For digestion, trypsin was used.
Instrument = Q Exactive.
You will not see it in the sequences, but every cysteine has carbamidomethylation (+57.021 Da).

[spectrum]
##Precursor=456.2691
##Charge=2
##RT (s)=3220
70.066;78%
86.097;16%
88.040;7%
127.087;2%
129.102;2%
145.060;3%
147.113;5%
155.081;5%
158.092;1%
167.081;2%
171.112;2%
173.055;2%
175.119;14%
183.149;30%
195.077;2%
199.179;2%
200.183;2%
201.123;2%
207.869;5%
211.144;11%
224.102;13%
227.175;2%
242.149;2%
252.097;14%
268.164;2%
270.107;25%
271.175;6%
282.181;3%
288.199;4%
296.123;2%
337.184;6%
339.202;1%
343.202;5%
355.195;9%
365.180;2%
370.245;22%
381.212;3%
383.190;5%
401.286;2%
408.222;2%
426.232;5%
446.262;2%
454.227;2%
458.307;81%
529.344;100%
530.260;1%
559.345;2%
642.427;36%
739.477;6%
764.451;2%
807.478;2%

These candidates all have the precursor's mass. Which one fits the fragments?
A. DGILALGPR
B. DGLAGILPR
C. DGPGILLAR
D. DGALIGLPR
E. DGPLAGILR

E, namely DGPLAGILR. Number of matched b and y ions: 4 for A, 4 for B, 6 for C, 4 for D and 12 for E.

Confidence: 99%
Ion assignments: y1 = 175.119 | y2 = 288.199 | y3 = 401.286 | y4 = 458.307 | y5 = 529.344 | y6 = 642.427 | y7 = 739.477 | y7²⁺ = 370.245 | b2 = 173.055 | b3 = 270.107 | b4 = 383.190 | b5 = 454.227 | y1-NH3 = 158.092 | y2-NH3 = 271.175 | b3-H2O = 252.097 | b4-H2O = 365.180 | a1 = 88.040 | a2 = 145.060 | a4 = 355.195 | a5 = 426.232 | internal GP-CO = 127.087 | internal GP = 155.081 | internal GI = 171.112 | internal PL-CO = 183.149 | internal IL-CO = 199.179 | internal PL = 211.144 | internal IL = 227.175 | internal LAG = 242.149 | internal GPL = 268.164 | internal PLA = 282.181 | internal GPLA = 339.202 | imm. P = 70.066 | imm. L/I = 86.097